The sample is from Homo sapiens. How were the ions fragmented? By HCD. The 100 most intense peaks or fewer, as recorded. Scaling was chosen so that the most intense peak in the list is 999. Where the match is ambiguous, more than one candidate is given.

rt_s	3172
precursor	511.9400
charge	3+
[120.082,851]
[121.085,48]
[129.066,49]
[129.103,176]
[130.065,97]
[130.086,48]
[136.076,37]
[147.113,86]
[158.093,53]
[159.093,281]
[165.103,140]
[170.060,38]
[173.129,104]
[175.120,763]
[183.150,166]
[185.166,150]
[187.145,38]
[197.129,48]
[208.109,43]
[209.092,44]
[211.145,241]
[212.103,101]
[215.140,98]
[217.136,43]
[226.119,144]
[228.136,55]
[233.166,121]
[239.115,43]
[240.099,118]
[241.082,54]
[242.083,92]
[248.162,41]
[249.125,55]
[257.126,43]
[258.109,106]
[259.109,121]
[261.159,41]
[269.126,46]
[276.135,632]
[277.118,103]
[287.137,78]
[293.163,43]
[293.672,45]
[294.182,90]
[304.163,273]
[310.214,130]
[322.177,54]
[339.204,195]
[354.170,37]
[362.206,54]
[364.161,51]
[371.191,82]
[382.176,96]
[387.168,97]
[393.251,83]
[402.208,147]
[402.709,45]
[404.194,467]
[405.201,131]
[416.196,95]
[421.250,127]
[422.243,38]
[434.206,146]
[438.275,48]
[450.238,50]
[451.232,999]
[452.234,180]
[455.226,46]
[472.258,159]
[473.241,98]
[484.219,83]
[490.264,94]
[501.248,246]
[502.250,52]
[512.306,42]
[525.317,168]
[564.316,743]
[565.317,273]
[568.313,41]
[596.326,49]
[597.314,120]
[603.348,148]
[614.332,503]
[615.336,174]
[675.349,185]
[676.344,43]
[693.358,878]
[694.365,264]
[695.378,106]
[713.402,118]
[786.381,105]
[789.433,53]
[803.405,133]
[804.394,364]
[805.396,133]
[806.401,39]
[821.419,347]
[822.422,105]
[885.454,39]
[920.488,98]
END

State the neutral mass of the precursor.
The calculation (m/z − 1.00728) × 3 returns 1532.798 Da.

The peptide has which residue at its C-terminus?
Residue: arginine (R).

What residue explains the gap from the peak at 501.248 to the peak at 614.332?
Observed 113.084, residue mass 113.084, matched to leucine or isoleucine (L/I).

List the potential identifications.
{"FQQPLVQEIFER": "very high"}

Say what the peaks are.
175.12 is y1, 304.16 is y2, 451.23 is y3, 226.12 is y3²⁺, 564.32 is y4, 693.36 is y5, 821.42 is y6, 920.49 is y7, 276.14 is b2, 404.19 is b3, 501.25 is b4, 614.33 is b5, 713.40 is b6, 158.09 is y1-NH3, 287.14 is y2-NH3, 434.21 is y3-NH3, 675.35 is y5-H2O, 803.41 is y6-H2O, 804.39 is y6-NH3, 402.21 is y6-H2O²⁺, 259.11 is b2-NH3, 387.17 is b3-NH3, 484.22 is b4-NH3, 596.33 is b5-H2O, 183.15 is int(PL-CO), 211.15 is int(PL), 228.14 is int(VQ), 233.17 is int(IF-CO), 240.10 is int(QE-H2O), 249.13 is int(FE-CO), 257.13 is int(QQ), 258.11 is int(QE), 261.16 is int(IF), 277.12 is int(FE), 310.21 is int(PLV), 339.20 is int(QPL), 371.19 is int(QEI), 438.28 is int(QPLV), 120.08 is Imm-F, 121.09 is Imm-F isotope, 402.71 is y6-H2O²⁺ isotope, 405.20 is b3 isotope, 452.23 is y3 isotope, 502.25 is b4 isotope, 565.32 is y4 isotope, 615.34 is b5 isotope, 694.37 is y5 isotope, 805.40 is y6-NH3 isotope, 806.40 is y6-NH3 2nd isotope, 822.42 is y6 isotope

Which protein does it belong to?
TBC1 domain family member 22B (TBC1D22B, Q9NU19), residues 282 to 293.

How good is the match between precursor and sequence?
A theoretical m/z of 511.9402 puts the error at -0.4 ppm.

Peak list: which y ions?
y1, y2, y3, y4, y5, y6 and y7.